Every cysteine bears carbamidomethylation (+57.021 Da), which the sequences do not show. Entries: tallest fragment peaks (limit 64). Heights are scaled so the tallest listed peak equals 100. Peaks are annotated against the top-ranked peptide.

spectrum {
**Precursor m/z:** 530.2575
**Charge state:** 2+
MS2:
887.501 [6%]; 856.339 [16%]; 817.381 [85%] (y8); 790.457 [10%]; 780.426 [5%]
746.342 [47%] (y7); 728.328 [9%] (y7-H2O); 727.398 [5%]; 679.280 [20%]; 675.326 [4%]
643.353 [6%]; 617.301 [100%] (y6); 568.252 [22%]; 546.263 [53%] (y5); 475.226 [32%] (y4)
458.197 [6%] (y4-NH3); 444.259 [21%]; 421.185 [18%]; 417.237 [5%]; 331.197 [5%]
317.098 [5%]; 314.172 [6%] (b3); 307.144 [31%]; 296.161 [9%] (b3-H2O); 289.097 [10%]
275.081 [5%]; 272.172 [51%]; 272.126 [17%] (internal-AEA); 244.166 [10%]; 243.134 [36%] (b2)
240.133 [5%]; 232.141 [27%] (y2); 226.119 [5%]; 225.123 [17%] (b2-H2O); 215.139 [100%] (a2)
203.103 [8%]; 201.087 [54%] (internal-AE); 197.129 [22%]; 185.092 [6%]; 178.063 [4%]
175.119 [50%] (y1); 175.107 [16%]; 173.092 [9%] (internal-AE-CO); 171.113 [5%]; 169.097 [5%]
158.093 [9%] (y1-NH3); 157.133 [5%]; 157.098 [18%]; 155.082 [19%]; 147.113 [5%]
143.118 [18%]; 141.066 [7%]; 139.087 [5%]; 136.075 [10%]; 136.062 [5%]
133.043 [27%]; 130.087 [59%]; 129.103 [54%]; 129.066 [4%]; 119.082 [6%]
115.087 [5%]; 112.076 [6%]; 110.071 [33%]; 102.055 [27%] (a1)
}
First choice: ELAEAANEGR
Estimated confidence: near certain, 99%
PTMs: none | Mass error: +1.1 ppm | Share of listed intensity explained: 53% | Backbone bonds with an ion: 7 of 9 | Residues whose order the peaks leave open: E1-L2, N7-E8

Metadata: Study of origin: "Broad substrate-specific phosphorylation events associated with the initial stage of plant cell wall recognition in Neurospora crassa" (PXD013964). organism=Neurospora crassa. The sample: strain: FGSC 2489; genotype: wild type; medium: Vogel's salts, pre-grown on 2% sucrose; treatment: D-galacturonic acid + L-rhamnose; dose: 1 mM each; time: 2 minute. For digestion, trypsin was used. MS/MS acquired on Q Exactive.